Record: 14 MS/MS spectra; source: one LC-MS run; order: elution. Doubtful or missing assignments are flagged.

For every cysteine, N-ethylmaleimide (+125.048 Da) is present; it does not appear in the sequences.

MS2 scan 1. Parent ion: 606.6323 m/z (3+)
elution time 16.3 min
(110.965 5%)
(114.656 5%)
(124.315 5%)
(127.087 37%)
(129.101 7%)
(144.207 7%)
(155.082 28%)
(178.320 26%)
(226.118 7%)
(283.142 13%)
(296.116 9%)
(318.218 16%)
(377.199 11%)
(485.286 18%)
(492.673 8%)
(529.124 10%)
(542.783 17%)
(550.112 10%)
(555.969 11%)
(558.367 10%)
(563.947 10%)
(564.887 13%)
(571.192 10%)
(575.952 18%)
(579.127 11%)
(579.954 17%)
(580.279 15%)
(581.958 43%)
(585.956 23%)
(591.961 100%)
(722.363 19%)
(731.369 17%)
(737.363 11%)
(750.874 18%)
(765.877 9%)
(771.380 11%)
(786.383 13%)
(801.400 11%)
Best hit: no reliable match

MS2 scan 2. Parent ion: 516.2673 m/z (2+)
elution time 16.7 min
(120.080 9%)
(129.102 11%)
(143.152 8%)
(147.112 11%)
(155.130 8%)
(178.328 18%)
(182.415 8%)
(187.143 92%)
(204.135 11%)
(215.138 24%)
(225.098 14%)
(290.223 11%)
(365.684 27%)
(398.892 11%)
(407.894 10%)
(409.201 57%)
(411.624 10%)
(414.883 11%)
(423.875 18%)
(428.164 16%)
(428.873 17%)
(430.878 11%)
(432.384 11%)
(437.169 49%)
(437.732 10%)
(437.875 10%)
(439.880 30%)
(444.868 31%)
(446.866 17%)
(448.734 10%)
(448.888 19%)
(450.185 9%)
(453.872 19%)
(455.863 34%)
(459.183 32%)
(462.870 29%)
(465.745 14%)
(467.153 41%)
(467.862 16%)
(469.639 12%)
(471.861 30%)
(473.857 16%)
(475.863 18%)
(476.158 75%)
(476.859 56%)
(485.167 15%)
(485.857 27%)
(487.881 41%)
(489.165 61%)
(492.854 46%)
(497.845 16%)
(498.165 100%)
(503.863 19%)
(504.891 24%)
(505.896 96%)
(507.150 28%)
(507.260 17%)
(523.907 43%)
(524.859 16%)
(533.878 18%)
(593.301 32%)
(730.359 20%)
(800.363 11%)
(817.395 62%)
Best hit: TLSHFQNGK (0.80)
Assigned peaks: immonium F (120.08); y1-H2O (129.10); y1 (147.11); a2 (187.14); y2 (204.14); b2 (215.14); y6^2+ (365.68); y7^2+ (409.20); y8^2+ (465.75); p-H2O^2+ (507.26); y5 (593.30); y6 (730.36); y7-NH3 (800.36); y7 (817.40)

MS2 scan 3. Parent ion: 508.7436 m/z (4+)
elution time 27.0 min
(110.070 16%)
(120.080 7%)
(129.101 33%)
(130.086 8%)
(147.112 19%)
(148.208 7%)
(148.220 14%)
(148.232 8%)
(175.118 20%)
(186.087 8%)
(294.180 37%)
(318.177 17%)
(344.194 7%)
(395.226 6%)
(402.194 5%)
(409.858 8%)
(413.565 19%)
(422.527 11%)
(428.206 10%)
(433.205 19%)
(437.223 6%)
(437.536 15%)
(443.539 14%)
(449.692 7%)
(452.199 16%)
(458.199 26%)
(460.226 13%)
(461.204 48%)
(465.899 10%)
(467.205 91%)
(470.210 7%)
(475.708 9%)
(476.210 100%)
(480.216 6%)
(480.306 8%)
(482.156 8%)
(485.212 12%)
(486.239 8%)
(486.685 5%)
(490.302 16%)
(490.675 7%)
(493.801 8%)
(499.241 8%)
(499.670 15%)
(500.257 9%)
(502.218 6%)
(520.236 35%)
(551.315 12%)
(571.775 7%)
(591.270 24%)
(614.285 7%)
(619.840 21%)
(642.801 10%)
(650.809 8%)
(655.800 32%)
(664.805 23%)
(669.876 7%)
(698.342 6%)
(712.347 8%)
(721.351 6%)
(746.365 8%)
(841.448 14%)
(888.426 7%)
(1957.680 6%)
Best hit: none found

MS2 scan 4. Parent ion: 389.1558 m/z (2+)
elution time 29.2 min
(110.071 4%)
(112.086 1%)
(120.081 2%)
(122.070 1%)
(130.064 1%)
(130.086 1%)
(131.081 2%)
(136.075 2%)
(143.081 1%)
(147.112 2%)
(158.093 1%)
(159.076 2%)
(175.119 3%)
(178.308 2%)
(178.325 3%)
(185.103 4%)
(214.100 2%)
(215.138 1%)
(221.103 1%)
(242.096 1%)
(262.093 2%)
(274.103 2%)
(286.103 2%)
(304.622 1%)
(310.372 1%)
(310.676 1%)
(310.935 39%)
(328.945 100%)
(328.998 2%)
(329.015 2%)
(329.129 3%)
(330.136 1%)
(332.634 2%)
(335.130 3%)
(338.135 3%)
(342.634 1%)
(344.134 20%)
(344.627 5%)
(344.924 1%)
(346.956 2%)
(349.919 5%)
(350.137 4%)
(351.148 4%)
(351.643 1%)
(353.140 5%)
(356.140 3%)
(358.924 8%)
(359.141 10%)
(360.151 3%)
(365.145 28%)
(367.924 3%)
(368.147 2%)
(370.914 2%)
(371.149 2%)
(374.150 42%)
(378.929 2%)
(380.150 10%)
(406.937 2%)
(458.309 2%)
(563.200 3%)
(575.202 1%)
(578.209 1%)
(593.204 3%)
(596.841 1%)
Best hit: unidentified

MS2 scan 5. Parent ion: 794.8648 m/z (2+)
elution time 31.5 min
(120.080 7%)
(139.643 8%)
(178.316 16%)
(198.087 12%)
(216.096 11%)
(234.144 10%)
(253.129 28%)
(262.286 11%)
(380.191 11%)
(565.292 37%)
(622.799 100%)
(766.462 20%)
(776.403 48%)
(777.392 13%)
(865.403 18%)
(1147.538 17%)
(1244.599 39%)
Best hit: (ac)-SSQPPANPGGADYASK (0.90)
PTMs: acetylation on the N-terminus
Monoisotopic mass: 1587.7165 Da
Mass error: -0.9 ppm
Bonds covered: 4 of 15
Assigned peaks: y2 (234.14); PPAN internal (380.19); y13^2+ (622.80); y9 (865.40); y12 (1147.54); y13 (1244.60)

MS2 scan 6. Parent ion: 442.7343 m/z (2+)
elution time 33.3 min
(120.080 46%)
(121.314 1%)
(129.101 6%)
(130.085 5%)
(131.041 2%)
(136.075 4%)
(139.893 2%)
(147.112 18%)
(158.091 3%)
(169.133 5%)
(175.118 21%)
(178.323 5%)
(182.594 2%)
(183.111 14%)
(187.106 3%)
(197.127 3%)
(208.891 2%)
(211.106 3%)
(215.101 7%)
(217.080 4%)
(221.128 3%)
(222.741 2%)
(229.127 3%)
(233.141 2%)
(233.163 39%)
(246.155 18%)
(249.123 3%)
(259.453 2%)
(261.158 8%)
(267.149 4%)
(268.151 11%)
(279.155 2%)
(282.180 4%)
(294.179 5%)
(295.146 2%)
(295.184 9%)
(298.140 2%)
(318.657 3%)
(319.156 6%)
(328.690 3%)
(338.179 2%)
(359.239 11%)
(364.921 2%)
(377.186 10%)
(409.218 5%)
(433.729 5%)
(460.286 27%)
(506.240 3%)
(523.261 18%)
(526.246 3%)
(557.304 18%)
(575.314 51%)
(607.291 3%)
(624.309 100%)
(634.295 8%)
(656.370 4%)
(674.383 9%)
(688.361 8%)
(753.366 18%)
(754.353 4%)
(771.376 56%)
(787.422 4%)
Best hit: IFTNAYR (0.95)
PTMs: none
Monoisotopic mass: 883.4552 Da
Mass error: -1.3 ppm
Bonds covered: 6 of 6
Assigned peaks: immonium F (120.08); immonium Y (136.08); y1-NH3 (158.09); y1 (175.12); FT-CO internal (221.13); a2 (233.16); FT internal (249.12); b2 (261.16); y2 (338.18); y6-H2O^2+ (377.19); y3 (409.22); p-H2O^2+ (433.73); y4-NH3 (506.24); y4 (523.26); y5-NH3 (607.29); y5 (624.31); y6-H2O (753.37); y6-NH3 (754.35); y6 (771.38)

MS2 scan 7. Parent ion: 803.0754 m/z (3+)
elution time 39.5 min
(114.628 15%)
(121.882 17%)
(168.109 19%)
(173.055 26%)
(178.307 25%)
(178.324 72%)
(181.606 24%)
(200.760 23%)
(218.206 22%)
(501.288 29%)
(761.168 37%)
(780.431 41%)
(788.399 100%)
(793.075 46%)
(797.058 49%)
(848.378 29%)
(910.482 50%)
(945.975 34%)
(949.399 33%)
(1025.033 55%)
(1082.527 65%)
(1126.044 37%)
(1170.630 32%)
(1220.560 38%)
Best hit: SRDSAAMETLASPAPTPQRPAPR (0.90)
PTMs: none
Monoisotopic mass: 2406.2074 Da
Mass error: -1.3 ppm
Bonds covered: 6 of 22
Assigned peaks: y9-H2O^2+ (501.29); y15^2+ (780.43); p-H2O^3+ (797.06); y17^2+ (910.48); b9 (949.40); y20^2+ (1025.03); y21^2+ (1082.53); y11-NH3 (1170.63); b12 (1220.56)

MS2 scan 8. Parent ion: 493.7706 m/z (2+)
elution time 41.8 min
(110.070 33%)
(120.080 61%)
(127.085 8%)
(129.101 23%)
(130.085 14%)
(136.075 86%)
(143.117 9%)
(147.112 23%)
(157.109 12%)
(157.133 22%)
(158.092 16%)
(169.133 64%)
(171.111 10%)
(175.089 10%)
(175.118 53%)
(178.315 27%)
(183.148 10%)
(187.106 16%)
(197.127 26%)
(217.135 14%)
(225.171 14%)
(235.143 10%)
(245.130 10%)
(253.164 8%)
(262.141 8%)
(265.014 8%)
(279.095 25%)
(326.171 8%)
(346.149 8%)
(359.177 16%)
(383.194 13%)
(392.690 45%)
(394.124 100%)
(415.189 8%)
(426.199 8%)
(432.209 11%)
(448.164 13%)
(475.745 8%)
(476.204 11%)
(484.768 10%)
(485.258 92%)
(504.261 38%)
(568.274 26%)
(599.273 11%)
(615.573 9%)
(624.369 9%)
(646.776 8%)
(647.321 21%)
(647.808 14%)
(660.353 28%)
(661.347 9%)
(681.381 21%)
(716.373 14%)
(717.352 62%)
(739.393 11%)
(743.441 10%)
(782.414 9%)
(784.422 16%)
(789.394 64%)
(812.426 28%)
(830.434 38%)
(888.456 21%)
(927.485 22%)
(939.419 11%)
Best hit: RLPAWGMR (0.80)
Assigned peaks: y1-H2O (157.11); y1-NH3 (158.09); y1 (175.12); b2-NH3 (253.16); y3-NH3 (346.15); y6^2+ (359.18); p-H2O^2+ (484.77); p-NH3^2+ (485.26); b5 (624.37); b6 (681.38); y6 (717.35); b7 (812.43); y7 (830.43)

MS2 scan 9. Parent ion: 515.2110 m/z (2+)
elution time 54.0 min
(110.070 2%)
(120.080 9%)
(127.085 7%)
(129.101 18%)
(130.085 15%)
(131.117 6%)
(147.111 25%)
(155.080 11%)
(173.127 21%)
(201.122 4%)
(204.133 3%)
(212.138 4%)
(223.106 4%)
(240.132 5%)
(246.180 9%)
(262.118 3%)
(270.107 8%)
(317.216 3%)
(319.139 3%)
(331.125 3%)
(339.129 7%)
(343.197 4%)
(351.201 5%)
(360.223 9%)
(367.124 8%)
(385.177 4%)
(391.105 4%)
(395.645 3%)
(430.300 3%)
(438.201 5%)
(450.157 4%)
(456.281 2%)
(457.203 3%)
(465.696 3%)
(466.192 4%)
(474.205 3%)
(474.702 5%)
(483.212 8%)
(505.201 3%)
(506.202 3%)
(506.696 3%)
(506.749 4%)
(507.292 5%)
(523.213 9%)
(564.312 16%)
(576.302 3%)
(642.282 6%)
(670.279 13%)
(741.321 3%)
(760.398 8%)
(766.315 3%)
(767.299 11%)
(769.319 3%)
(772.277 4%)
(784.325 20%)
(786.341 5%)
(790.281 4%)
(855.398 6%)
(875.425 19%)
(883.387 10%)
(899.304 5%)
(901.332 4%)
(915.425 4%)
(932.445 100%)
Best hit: none found

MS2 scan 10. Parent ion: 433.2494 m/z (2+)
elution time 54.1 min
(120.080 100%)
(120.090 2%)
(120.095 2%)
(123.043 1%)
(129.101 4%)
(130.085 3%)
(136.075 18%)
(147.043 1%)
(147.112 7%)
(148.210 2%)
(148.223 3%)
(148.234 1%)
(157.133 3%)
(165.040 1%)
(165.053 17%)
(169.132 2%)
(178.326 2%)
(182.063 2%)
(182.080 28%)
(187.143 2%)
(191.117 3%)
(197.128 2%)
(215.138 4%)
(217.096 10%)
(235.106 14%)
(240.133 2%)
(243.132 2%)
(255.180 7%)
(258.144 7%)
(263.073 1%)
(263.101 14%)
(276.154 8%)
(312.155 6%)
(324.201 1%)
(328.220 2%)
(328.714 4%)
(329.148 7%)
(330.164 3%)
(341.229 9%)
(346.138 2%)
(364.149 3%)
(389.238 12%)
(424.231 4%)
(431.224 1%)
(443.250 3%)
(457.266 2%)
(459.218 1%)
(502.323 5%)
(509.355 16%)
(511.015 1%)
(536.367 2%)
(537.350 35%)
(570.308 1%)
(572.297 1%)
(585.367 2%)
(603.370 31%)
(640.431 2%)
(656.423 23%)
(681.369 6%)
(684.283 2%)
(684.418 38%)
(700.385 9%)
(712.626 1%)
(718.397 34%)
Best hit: no peptide assigned
Part of the spectrum fits: FDTLIEK (2+, m/z 433.24): y1 (147.11); b2 (263.10); y2 (276.15); b3 (364.15); y3 (389.24); y4 (502.32); y5 (603.37); y6 (718.40)

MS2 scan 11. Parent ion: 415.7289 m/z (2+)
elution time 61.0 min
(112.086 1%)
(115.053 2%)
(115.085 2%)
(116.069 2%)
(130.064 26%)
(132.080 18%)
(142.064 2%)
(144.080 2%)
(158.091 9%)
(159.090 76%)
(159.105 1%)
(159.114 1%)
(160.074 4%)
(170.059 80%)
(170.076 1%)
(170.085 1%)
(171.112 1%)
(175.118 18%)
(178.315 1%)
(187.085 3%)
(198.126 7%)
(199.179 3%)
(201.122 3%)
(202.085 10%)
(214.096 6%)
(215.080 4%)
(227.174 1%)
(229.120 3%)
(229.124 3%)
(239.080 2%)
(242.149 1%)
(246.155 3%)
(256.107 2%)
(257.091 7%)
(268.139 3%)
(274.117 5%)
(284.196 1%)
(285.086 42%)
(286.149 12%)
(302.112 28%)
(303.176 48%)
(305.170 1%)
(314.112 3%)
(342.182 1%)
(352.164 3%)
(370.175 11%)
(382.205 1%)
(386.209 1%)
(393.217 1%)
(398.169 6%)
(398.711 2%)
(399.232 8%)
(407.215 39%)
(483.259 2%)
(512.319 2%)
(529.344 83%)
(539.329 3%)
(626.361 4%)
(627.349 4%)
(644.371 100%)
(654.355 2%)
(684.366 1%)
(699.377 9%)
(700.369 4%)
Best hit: WDLLGAR (0.90)
PTMs: none
Monoisotopic mass: 829.4446 Da
Mass error: -1.7 ppm
Bonds covered: 5 of 6
Assigned peaks: immonium R-NH3 (112.09); y1-NH3 (158.09); immonium W (159.09); LG internal (171.11); y1 (175.12); LL-CO internal (199.18); LL internal (227.17); LGA internal (242.15); y2 (246.16); a2 (274.12); LLG internal (284.20); y3-NH3 (286.15); b2 (302.11); y3 (303.18); y4-NH3 (399.23); p-NH3^2+ (407.22); y5-NH3 (512.32); y5 (529.34); y6-H2O (626.36); y6-NH3 (627.35); y6 (644.37)

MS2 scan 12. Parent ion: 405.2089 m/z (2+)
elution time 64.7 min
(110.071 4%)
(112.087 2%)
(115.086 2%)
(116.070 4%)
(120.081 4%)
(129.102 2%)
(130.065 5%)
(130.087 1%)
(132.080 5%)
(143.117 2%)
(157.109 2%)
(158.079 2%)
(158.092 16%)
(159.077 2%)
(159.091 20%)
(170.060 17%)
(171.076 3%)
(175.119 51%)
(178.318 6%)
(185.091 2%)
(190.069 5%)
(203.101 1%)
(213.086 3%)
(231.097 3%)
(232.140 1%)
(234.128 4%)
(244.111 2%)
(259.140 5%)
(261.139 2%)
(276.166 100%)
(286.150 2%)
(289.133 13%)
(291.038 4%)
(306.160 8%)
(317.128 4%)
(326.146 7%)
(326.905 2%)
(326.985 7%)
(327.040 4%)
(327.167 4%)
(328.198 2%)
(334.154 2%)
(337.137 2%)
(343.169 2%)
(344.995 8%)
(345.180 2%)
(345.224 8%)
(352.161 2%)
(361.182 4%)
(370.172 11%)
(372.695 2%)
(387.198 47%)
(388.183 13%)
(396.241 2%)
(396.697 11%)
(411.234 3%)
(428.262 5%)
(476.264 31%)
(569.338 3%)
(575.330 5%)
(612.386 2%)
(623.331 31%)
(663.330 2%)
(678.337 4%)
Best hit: none found

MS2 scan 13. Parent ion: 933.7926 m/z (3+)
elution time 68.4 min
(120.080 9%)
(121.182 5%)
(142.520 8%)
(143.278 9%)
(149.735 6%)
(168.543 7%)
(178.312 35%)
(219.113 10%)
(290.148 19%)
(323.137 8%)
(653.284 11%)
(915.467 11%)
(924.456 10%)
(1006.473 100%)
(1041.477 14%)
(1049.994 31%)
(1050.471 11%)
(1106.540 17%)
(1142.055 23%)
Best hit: AFQGLALSPPSSTATQQNPLHSDEFR (0.60)
Assigned peaks: immonium F (120.08); b2 (219.11); y5 (653.28); y18^2+ (1006.47); y19-NH3^2+ (1041.48); y19^2+ (1049.99); y20^2+ (1106.54); y21^2+ (1142.06)

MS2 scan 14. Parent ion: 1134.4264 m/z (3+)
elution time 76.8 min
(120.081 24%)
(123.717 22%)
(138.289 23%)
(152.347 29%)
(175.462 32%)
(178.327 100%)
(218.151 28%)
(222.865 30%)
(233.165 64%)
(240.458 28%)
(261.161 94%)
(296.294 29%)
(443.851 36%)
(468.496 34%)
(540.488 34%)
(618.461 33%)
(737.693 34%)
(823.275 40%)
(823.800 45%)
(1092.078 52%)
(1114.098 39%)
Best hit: unassigned

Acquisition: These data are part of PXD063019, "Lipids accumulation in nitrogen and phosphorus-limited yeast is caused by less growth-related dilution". The study's record names Yarrowia lipolytica and Rhodotorula toruloides. Digestion protease: trypsin. The experiment used HCD for fragmentation.